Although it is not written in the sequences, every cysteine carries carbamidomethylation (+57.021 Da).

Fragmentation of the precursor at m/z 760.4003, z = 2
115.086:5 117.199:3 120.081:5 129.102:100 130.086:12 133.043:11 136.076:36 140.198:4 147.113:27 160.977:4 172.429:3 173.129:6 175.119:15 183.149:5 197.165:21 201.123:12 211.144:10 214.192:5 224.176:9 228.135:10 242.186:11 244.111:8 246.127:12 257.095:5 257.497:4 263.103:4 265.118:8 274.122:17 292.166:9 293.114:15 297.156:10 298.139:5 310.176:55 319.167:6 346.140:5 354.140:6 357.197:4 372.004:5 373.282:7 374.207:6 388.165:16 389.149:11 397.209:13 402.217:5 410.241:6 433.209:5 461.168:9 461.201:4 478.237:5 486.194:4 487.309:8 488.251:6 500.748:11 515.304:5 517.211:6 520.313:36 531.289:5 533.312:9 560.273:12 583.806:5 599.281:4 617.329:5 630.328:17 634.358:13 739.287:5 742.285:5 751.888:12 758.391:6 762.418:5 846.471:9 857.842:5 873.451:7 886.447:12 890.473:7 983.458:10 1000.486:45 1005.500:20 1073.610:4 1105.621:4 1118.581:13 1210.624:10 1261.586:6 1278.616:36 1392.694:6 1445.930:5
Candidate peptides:
  KICLDQQNPLYK: 99%
Mods: only the fixed ones; Precursor error: -0.3 ppm; Explained intensity: 67%; Backbone bonds with an ion: 9 of 11; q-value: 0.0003; Precursor neutral mass: 1518.786 Da; Order not fixed by the main ion series: K1-I2, P9-L10
Ions assigned:
* 129.102 = y1-H2O
* 130.086 = y1-NH3
* 133.043 = C(cam) immonium
* 136.076 = Y immonium
* 147.113 = y1
* 183.149 = PL-CO internal
* 211.144 = PL internal
* 214.192 = a2
* 224.176 = b2-H2O
* 242.186 = b2
* 246.127 = IC-CO internal
* 274.122 = IC internal
* 292.166 = y2-H2O
* 310.176 = y2
* 374.207 = PLY internal
* 389.149 = CLD internal
* 402.217 = b3
* 486.194 = DQQN internal
* 487.309 = a4
* 488.251 = NPLY internal
* 500.748 = b8++
* 515.304 = b4
* 517.211 = CLDQ internal
* 520.313 = y4
* 617.329 = y5-NH3
* 630.328 = b5
* 634.358 = y5
* 751.888 = precursor-NH3++
* 758.391 = b6
* 762.418 = y6
* 873.451 = y7-NH3
* 886.447 = b7
* 890.473 = y7
* 983.458 = b8-NH3
* 1000.486 = b8
* 1005.500 = y8
* 1118.581 = y9
* 1210.624 = b10
* 1261.586 = y10-NH3
* 1278.616 = y10

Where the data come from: Peptides were generated by digestion with trypsin. The instrument in this experiment was Q Exactive.